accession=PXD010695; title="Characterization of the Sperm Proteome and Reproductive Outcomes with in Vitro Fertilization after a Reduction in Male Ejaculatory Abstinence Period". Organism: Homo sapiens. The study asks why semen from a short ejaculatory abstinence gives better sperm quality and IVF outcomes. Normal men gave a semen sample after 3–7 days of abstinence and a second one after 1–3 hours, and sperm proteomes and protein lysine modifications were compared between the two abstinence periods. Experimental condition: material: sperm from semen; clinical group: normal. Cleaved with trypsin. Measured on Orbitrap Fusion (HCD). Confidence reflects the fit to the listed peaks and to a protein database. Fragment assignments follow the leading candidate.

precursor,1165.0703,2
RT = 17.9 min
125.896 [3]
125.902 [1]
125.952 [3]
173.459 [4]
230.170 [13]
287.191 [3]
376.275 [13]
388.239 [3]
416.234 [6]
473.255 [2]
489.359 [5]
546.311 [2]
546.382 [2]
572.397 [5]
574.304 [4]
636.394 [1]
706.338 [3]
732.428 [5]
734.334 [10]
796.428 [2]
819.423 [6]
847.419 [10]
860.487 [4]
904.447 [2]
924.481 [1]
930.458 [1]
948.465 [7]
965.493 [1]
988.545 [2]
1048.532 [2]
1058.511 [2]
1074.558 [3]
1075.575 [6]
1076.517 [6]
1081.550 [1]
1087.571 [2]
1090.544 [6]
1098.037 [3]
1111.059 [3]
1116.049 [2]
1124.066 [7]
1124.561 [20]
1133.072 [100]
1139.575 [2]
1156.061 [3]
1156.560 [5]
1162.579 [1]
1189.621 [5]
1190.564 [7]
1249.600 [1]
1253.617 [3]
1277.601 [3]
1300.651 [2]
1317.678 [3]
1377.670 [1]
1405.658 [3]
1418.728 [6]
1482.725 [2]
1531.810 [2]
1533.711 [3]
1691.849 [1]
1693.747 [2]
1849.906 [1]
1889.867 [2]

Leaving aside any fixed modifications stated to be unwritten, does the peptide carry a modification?
Reportable modification: yes; a TMT 6/10/11-plex tag on the N-terminus, carbamidomethylation on C5, carbamidomethylation on C13, oxidation on M14 and a TMT 6/10/11-plex tag on K16.

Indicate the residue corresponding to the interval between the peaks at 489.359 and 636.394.
Gap 147.035: methionine (M) with oxidation, residue mass 147.035.

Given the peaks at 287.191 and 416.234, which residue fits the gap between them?
The difference is 129.043, which corresponds to glutamate (E), residue mass 129.043.

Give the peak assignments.
cleaved tag (230.170) | b1 (287.191) | y1 (376.275) | a2 (388.239) | b2 (416.234) | b3 (473.255) | y2 (489.359) | a4 (546.311) | y3-CH4SO (572.397) | b4 (574.304) | y3 (636.394) | a5 (706.338) | y4-CH4SO (732.428) | b5 (734.334) | y4 (796.428) | a6 (819.423) | b6 (847.419) | y5-CH4SO (860.487) | y5 (924.481) | b7-H2O (930.458) | b7 (948.465) | y6-CH4SO (988.545) | a8 (1048.532) | b8-H2O (1058.511) | y7-CH4SO (1075.575) | b8 (1076.517) | prec-CH4SO++ (1133.072) | y7 (1139.575) | prec-H2O++ (1156.061) | prec-NH3++ (1156.560) | a9 (1162.579) | y8-CH4SO (1189.621) | b9 (1190.564) | a10 (1249.600) | y8 (1253.617) | b10 (1277.601) | y9-CH4SO (1317.678) | a11 (1377.670) | b11 (1405.658) | y10-CH4SO (1418.728) | y10 (1482.725) | y11-CH4SO (1531.810) | b12 (1533.711) | y12-CH4SO (1691.849) | b13 (1693.747) | y14-CH4SO (1849.906) | b15-CH4SO (1889.867)

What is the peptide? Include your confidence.
[TMT6plex]-GEGTC[Carbamidomethyl]ITQNSQQC[Carbamidomethyl]M[Oxidation]LK[TMT6plex] (0.99)

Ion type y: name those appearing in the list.
y1, y2, y3, y4, y5, y7, y8 and y10.

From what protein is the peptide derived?
Acrosomal protein SP-10 (ACRV1, P26436), residues 205 to 220.